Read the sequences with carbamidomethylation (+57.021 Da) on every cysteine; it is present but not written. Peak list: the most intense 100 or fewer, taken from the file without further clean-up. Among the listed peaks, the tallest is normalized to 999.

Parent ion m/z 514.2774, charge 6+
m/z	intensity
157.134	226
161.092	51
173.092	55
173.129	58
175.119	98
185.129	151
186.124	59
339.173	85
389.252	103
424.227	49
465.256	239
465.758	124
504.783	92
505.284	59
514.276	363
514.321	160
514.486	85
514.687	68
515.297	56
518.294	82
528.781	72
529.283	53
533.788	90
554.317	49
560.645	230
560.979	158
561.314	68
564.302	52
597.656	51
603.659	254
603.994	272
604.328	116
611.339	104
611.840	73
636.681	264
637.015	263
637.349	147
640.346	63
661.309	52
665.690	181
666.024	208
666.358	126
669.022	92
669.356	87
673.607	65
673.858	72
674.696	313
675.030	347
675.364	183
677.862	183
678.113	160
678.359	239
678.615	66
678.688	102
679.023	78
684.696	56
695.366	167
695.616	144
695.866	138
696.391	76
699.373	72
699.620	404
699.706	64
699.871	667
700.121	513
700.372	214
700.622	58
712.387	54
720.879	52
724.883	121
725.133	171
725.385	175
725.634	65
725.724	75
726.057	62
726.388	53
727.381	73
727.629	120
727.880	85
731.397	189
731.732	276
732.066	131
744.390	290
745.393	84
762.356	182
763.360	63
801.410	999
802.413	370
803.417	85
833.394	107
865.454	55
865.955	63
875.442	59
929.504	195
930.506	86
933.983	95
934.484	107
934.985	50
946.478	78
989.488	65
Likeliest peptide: IATSCRSLGLNVELRVSSAHKGPEETLR - 0.99
Chemical formula: C129H222N42O43S | Calculated monoisotopic mass: 3079.6197 Da | Share of listed intensity explained: 49% | Backbone bonds with an ion: 14 of 27 | From protein: Bifunctional phosphoribosylaminoimidazole carboxylase/phosphoribosylaminoimidazole succinocarboxamide synthetase (Paics, Q9I7S8) | Observed mass: 3079.621 Da | Stretches of unproven order: I1-A2, T3-L8, L14-A19, P23-E24, T26-L27
Matched peaks: {"157.13": "a2", "175.12": "y1", "185.13": "b2", "186.12": "y3-H2O++", "389.25": "y3", "424.23": "int. SAHK", "465.26": "y8++", "465.76": "y8++ M+1", "514.28": "parent^6", "518.29": "y4", "533.79": "y9++", "560.65": "y15+++", "560.98": "y15+++ M+1", "561.31": "y15+++ M+2", "603.66": "y16+++", "603.99": "y16+++ M+1", "604.33": "y16+++ M+2", "636.68": "y17+++", "637.02": "y17+++ M+1", "637.35": "y17+++ M+2", "674.70": "y18+++", "675.03": "y18+++ M+1", "675.36": "y18+++ M+2", "712.39": "y19+++", "731.40": "y20+++", "731.73": "y20+++ M+1", "732.07": "y20+++ M+2", "744.39": "y6", "745.39": "y6 M+1", "801.41": "y7", "802.41": "y7 M+1", "803.42": "y7 M+2", "929.50": "y8", "930.51": "y8 M+1", "946.48": "b9"}

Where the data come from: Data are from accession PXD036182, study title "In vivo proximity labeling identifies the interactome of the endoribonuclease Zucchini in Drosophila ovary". The sample comes from Drosophila melanogaster. TurboID proximity labeling in Drosophila ovaries was used to map the proximal proteome of the piRNA biogenesis endoribonuclease Zucchini (Zuc). Biotinylated peptides from ovaries expressing Zuc-TurboID were compared with a control TurboID construct, here a nuclear export signal (NES) TurboID. Recorded for this sample: material: ovary; genotype: transgenic Zucchini-TurboID; treatment: bait: Zucchini-TurboID; extract: streptavidin-enriched biotinylated peptides. Proteins were digested with trypsin. Mass spectrometer: Orbitrap Eclipse. Fragmentation method: HCD.